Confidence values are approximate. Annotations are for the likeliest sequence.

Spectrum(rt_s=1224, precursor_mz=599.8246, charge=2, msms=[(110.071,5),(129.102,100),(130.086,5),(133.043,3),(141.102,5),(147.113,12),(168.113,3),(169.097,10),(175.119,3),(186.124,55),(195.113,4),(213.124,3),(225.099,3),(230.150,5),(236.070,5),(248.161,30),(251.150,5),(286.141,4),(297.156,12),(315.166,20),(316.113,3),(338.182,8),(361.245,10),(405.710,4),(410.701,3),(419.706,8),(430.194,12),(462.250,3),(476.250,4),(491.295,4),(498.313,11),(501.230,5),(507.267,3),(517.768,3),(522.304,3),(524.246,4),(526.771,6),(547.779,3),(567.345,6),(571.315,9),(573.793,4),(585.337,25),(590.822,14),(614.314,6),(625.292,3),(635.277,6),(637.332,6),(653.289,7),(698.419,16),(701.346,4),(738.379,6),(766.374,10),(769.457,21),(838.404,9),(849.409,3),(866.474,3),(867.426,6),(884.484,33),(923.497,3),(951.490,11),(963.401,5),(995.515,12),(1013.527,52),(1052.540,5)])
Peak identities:
y1-H2O: 129.102
b2: 186.124
y9: 1013.527
y8: 884.484
y2: 248.161
y5: 585.337
y7: 769.457
b3: 315.166
y6: 698.419
precursor-H2O++: 590.822
y1: 147.113
b4: 430.194
y9-H2O: 995.515
b3-H2O: 297.156
b9: 951.490
y3: 361.245
b2-NH3: 169.097
y10++: 571.315
b8: 838.404
int LSH: 338.182
b8++: 419.706
b6: 614.314
b10++: 526.771
H immonium: 110.071
y2-H2O: 230.150
y1-NH3: 130.086
b5: 501.230
int HL: 251.150
b10: 1052.540
b7: 701.346
b9++: 476.250
a9: 923.497
b8-H2O++: 410.701
int EDA: 316.113
y9++: 507.267
y8-H2O: 866.474
b2-H2O: 168.113
int SH: 225.099
b10-H2O++: 517.768
ID: GKEDALSHLTK
Certainty: 0.99
Elemental formula: C51H87N15O18
Calculated monoisotopic mass: 1197.6354 Da
Mass error: -0.6 ppm
Order not fixed by the main ion series: none

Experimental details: Recorded for this sample: run type: standard. Fragmentation was done with HCD. The sample consists of synthetic peptides.